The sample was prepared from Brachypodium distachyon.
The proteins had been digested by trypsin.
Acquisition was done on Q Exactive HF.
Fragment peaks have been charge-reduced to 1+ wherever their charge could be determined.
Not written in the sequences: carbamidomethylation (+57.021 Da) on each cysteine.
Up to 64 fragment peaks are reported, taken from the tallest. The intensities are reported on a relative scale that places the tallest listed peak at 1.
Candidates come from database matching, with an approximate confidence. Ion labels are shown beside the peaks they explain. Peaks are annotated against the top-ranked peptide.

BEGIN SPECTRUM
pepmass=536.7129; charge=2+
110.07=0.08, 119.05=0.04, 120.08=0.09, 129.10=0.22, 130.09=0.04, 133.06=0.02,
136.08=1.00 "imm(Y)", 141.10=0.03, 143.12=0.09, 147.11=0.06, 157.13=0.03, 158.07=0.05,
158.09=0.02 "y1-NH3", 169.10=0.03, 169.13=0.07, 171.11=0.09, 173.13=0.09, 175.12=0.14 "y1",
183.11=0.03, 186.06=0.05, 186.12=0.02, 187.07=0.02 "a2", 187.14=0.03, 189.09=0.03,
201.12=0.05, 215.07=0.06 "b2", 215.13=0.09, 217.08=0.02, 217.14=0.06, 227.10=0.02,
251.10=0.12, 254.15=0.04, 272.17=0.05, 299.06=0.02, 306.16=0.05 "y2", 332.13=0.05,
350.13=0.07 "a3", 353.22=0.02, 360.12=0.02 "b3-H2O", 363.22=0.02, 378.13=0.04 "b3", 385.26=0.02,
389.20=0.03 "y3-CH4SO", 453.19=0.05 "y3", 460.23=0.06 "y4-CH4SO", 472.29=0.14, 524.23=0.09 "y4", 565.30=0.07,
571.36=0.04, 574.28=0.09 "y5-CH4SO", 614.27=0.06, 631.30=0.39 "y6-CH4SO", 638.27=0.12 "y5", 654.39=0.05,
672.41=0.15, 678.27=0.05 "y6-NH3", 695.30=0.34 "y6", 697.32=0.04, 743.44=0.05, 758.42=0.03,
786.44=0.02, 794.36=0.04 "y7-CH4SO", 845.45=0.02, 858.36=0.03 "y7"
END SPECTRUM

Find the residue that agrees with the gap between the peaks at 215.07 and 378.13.
gap=163.06; residue=tyrosine (Y); residue mass=163.06

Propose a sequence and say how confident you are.
[Acetyl]-GDYGNAM[Oxidation]MR
Confidence in the match: 0.95
Could also be: [Acetyl]-GDYGNAMM[Oxidation]R - 0.05

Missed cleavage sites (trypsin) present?
No missed sites.